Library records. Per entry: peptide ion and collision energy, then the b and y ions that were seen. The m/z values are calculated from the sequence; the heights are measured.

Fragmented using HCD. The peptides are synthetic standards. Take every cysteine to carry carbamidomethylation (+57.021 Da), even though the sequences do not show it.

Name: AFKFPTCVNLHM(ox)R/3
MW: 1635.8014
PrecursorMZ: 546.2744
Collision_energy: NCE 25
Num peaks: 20
175.119 2 y1
219.113 9 b2
230.110 2 y3++
286.652 2 y4++
322.154 2 y2
343.674 2 y5++
347.208 5 b3
426.707 2 b7++
459.213 11 y3
473.223 6 y7++
494.276 20 b4
523.747 3 y8++
572.273 100 y9++
645.808 82 y10++
686.340 14 y5
709.855 42 y11++
785.409 3 y6
852.407 3 b7
945.439 2 y7
1046.487 2 y8

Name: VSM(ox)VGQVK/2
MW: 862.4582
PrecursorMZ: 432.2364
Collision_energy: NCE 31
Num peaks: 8
147.113 52 y1
187.108 44 b2
246.181 15 y2
334.143 12 b3
431.261 100 y4
530.330 96 y5
677.365 62 y6
764.397 78 y7

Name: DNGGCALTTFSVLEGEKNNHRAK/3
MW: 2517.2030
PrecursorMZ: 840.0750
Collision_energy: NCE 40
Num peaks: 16
147.113 100 y1
230.077 79 b2
287.099 17 b3
374.251 25 y3
511.310 25 y4
625.353 22 y5
739.396 35 y6
741.395 28 y13++
865.453 20 y15++
867.491 41 y7
996.533 20 y8
1053.555 77 y9
1182.597 51 y10
1295.682 46 y11
1394.750 21 y12
1481.782 21 y13

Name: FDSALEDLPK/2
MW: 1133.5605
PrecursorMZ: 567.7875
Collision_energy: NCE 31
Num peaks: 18
147.113 7 y1
244.166 76 y2
263.103 77 b2
350.135 19 b3
357.250 22 y3
357.705 4 y6++
393.224 1 y7++
421.172 4 b4
436.740 1 y8++
472.277 18 y4
534.256 1 b5
601.319 43 y5
663.298 1 b6
714.403 61 y6
778.325 1 b7
785.440 30 y7
872.472 100 y8
987.499 41 y9

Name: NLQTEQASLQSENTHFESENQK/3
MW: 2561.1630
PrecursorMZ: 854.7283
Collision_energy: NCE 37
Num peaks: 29
138.089 10 y2++
147.113 41 y1
228.134 100 b2
275.171 24 y2
356.193 96 b3
389.214 60 y3
457.241 16 b4
509.733 10 y8++
518.257 16 y4
560.257 8 y9++
586.283 5 b5
605.289 73 y5
617.278 6 y10++
725.316 27 y12++
734.332 58 y6
789.345 11 y13++
845.887 11 y14++
881.400 91 y7
889.403 15 y15++
924.922 12 y16++
1018.459 58 y8
1087.485 7 b19++
1119.506 22 y9
1233.549 30 y10
1362.592 11 y11
1449.624 42 y12
1577.683 13 y13
1690.767 5 y14
1777.799 8 y15

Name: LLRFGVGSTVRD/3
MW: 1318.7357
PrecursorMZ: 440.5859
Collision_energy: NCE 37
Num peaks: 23
134.045 3 y1
192.142 1 b3++
195.111 1 y3++
227.175 6 b2
245.635 4 y4++
290.146 20 y2
294.187 3 b5++
372.232 1 b7++
383.277 25 b3
389.214 50 y3
490.262 62 y4
530.345 6 b4
547.291 27 y10++
577.294 35 y5
587.366 87 b5
603.833 56 y11++
634.315 100 y6
686.435 11 b6
733.384 4 y7
743.456 10 b7
790.405 6 y8
830.488 1 b8
937.474 8 y9

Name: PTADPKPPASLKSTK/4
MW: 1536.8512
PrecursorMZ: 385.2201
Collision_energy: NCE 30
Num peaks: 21
147.113 4 y1
199.108 10 b2
248.160 2 y2
270.145 4 b3
310.187 3 y9+++
332.205 2 y6++
335.193 4 y3
352.885 1 y10+++
385.172 61 b4
385.236 43 y11+++
416.250 16 y8++
447.258 1 y13+++
463.287 3 y4
464.777 100 y9++
480.940 1 y14+++
528.824 4 y10++
576.372 1 y5
663.404 3 y6
734.441 3 y7
831.493 9 y8
928.546 1 y9

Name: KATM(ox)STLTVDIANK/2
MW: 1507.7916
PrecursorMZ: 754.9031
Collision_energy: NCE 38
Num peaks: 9
147.113 99 y1
200.139 18 b2
261.156 100 y2
332.193 76 y3
445.277 45 y4
560.304 26 y5
749.386 29 b7
760.420 17 y7
1064.529 74 b10

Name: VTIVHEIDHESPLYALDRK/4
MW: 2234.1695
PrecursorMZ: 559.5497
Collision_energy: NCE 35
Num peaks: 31
147.113 50 y1
152.111 9 y2++
201.123 83 b2
266.166 5 y4++
301.685 14 y5++
303.214 31 y2
314.207 12 b3
383.216 18 y6++
418.241 43 y3
443.570 8 y11+++
488.285 31 y8++
531.325 72 y4
531.801 11 y9++
587.299 17 b10++
602.362 100 y5
608.308 61 y15+++
630.815 56 b11++
641.330 28 y16+++
664.852 16 y11++
679.025 18 y17+++
679.341 52 b12++
712.708 17 y18+++
722.365 37 y12++
735.883 27 b13++
765.425 86 y6
843.428 24 y14++
878.509 10 y7
907.488 12 b8
911.958 19 y15++
975.562 31 y8
1062.594 15 y9

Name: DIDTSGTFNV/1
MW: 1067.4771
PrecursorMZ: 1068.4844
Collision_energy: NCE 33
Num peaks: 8
229.118 96 b2
232.129 58 y2
344.145 100 b3
379.198 27 y3
445.193 87 b4
532.225 15 b5
589.246 30 b6
690.294 30 b7

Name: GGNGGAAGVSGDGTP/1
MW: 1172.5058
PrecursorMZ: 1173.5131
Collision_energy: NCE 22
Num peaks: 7
641.300 25 b9
689.310 14 y8
728.332 13 b10
760.347 5 y9
900.381 21 b12
957.402 7 b13
1058.450 100 b14

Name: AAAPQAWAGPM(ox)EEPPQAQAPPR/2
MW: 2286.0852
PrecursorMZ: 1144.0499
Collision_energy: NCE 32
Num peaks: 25
143.081 1 b2
175.119 5 y1
214.119 2 b3
272.172 4 y2
369.224 45 y3
439.230 13 b5
440.262 15 y4
510.267 16 b6
568.320 8 y5
639.357 8 y6
696.346 21 b7
732.351 4 y13++
767.383 17 b8
824.405 9 b9
864.469 8 y8
889.420 2 y16++
961.521 100 y9
1037.494 8 y19++
1090.564 14 y10
1219.607 4 y11
1326.578 3 b13
1463.695 12 y13
1520.716 22 y14
1591.753 15 y15
1777.833 1 y16

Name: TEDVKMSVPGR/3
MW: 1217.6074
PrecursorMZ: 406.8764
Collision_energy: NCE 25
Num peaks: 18
165.100 26 y3++
175.119 12 y1
231.098 25 b2
232.140 7 y2
329.193 100 y3
346.124 10 b3
387.718 23 y7++
396.184 3 b7++
428.262 6 y4
437.252 20 y8++
445.193 4 b4
494.766 53 y9++
515.294 31 y5
559.287 28 y10++
646.334 36 y6
704.328 2 b6
791.360 14 b7
890.429 1 b8

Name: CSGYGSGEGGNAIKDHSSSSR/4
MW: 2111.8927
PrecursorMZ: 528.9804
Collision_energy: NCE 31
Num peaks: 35
175.119 2 y1
248.070 19 b2
305.091 15 b3
330.657 5 y6++
349.183 4 y3
363.188 2 y10+++
388.170 4 y7++
401.202 3 y11+++
420.209 7 y12+++
436.215 11 y4
439.216 30 y13+++
452.218 14 y8++
468.155 5 b4
482.231 4 y14+++
501.238 23 y15+++
508.760 17 y9++
523.247 17 y5
530.249 20 y16+++
544.278 22 y10++
549.256 37 y17+++
601.300 15 y11++
603.610 13 y18+++
612.208 4 b6
622.617 19 y19+++
629.810 27 y12++
651.628 11 y20+++
658.321 100 y13++
660.306 10 y6
669.230 8 b7
722.842 14 y14++
751.353 26 y15++
775.333 9 y7
794.869 8 y16++
823.380 29 y17++
903.428 8 y8